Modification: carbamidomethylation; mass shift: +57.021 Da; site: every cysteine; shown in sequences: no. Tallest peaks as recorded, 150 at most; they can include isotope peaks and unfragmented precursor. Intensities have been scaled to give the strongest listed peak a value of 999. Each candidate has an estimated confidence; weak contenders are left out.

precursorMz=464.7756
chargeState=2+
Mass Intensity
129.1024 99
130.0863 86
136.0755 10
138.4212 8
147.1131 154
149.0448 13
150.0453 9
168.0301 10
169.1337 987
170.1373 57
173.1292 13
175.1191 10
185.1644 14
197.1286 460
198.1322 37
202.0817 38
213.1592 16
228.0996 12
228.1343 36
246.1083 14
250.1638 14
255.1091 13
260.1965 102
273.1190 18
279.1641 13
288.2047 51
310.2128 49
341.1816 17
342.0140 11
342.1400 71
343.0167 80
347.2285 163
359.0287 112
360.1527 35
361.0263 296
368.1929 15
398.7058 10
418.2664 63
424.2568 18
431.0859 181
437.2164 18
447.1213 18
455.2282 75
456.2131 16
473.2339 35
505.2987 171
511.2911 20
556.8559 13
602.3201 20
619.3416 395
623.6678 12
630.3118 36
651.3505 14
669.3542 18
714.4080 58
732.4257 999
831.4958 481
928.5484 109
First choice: unassigned

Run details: Species in the dataset: Spodoptera frugiperda and Trichoplusia ni. Experimental condition: strain: High Five; material: cells; extract: tryptic peptides, high pH reversed-phase prefractionated; method: MaxQuant Andromeda peak list, HCD FTMS. Digestion enzyme: trypsin. These are deconvoluted peaks, so an ion of higher charge, the precursor included, can appear at its 1+ m/z.